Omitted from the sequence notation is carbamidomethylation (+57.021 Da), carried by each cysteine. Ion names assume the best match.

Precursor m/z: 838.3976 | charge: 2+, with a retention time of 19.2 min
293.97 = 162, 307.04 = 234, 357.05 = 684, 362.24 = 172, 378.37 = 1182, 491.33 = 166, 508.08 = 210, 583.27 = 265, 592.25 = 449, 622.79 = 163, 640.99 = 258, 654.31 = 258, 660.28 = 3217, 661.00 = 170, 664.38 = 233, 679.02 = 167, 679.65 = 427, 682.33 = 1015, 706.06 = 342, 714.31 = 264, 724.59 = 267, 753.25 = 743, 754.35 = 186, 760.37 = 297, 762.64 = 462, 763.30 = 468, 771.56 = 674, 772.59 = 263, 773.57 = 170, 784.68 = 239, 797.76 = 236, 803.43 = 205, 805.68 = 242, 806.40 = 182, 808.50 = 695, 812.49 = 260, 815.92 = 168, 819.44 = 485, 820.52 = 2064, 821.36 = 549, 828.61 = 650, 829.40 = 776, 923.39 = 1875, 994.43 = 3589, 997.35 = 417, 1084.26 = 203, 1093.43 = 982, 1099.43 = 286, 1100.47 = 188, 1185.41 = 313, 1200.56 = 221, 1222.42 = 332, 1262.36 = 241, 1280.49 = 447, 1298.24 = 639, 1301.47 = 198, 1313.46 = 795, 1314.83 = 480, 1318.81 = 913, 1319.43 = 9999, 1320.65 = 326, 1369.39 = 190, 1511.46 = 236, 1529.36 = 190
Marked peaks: y2 = 307.04 | y3 = 378.37 | y5 = 592.25 | y7 = 808.50 | y8 = 923.39 | y9 = 994.43 | y10 = 1093.43 | y11 = 1222.42 | y12 = 1319.43 | y12++ = 660.28 | y14++ = 760.37 | b4 = 357.05 | b6 = 583.27 | b7 = 682.33 | b8 = 753.25 | b10 = 997.35 | b11 = 1084.26 | b12 = 1185.41 | b7-H2O = 664.38 | b13-H2O = 1280.49 | a7 = 654.31 | parent-H2O++ = 829.40 | b8 M+1 = 754.35
Suggested sequence: VGAEPEVADESTIACK (99%)
Formula: C69H114N18O28S | Calculated mass: 1674.7771 Da | Share of listed intensity explained: 65% | Bonds covered: 12 of 15 | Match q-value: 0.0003 | Organism: Anaerotignum neopropionicum | Residues whose order the peaks leave open: V1-G2, A3-E4, C15-K16

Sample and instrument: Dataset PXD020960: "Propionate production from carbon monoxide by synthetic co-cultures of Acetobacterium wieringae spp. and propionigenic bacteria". Species in the dataset: Acetobacterium wieringae and Anaerotignum neopropionicum DSM 3847. The study asks how a synthetic co-culture of the carboxydotrophic acetogen Acetobacterium wieringae strain JM and the propionigenic Anaerotignum neopropionicum converts carbon monoxide into propionate. Co-cultures grown on CO with acetate were sampled for proteomics at the acetogenic phase (day 4) and at later propionigenic phases (days 11 and 15); gel lanes were cut into slices and measured separately. The sample was digested using trypsin. The instrument in this experiment was LTQ Orbitrap; ions were fragmented by CID. The fragment scans are low resolution (about ±0.5 m/z).